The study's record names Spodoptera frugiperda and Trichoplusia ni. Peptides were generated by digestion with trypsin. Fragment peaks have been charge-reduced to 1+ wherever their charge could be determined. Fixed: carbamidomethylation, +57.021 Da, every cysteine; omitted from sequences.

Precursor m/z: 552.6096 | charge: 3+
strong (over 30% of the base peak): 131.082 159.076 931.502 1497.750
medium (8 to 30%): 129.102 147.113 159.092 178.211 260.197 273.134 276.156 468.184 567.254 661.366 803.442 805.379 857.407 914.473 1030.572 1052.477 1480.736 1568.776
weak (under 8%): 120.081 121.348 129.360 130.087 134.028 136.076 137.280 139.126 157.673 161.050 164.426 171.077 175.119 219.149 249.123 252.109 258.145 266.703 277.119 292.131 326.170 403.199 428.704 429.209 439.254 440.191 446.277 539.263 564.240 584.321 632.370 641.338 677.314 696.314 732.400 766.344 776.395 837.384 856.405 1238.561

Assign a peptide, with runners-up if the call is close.
SASENHVQAASQWLK
Certainty: near certain
Next best: none

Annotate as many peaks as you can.
y(1)-H2O 129.102 | y(1)-NH3 130.087 | a(2) 131.082 | y(1) 147.113 | b(2) 159.076 | immonium W 159.092 | int(NH) 252.109 | y(2) 260.197 | y(3) 446.277 | int(SENH) 468.184 | y(10) 2+ 584.321 | y(11) 2+ 641.338 | y(5) 661.366 | y(6) 732.400 | y(7) 803.442 | y(8)-NH3 914.473 | y(8) 931.502 | y(9) 1030.572 | y(13)-NH3 1480.736 | y(13) 1497.750 | y(14) 1568.776

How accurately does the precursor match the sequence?
theoretical_mz=552.6094; error=+0.4 ppm.

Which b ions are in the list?
b2.

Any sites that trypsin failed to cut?
There are none.